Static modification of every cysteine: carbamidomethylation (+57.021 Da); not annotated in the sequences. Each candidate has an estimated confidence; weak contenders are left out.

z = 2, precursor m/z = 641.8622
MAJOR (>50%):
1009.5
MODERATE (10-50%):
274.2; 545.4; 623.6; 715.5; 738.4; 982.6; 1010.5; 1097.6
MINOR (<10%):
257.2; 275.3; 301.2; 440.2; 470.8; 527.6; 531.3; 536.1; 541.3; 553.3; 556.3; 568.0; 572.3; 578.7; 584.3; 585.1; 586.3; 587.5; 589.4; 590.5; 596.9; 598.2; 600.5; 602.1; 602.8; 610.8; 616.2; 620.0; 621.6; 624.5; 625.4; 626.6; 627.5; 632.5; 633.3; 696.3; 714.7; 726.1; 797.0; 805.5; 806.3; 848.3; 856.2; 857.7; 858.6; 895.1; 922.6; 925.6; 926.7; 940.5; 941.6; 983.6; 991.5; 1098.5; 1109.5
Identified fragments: y2 +VR = 274.2; y5 +GVD = 545.4; y7 +GI = 715.5; y9 +PL = 925.6; y10 +G = 982.6; y11 +D = 1097.6; b3 +GKD = 301.2; b7 = 625.4; b8 +I = 738.4; b11 +GVD = 1009.5; y2-NH3 = 257.2; b11-H2O = 991.5; y10 M+1 = 983.6; b11 M+1 = 1010.5; y11 M+1 = 1098.5
Call: GKDGPLGIGVDVR
Probability: 0.99
Modified residues: none | Molecular formula: C55H95N17O18 | Mass error: +4.5 ppm | Share of listed intensity explained: 59% | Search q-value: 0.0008 | Neutral mass: 1281.710 Da | Order not shown by the fragments: G1-K2, P5-L6, G9-D11, V12-R13

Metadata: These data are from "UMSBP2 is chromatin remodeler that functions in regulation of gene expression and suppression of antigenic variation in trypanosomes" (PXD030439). Origin (species): Trypanosoma brucei. Conditions of this sample: material: cell lysate; treatment: affinity pull-down with TbUMSBP2 bait; extract: high-salt eluate, SDS-PAGE gel band, tryptic digest. The proteins were cleaved with trypsin. Measured on LTQ Orbitrap (CID). Fragment tolerance: 0.5 m/z.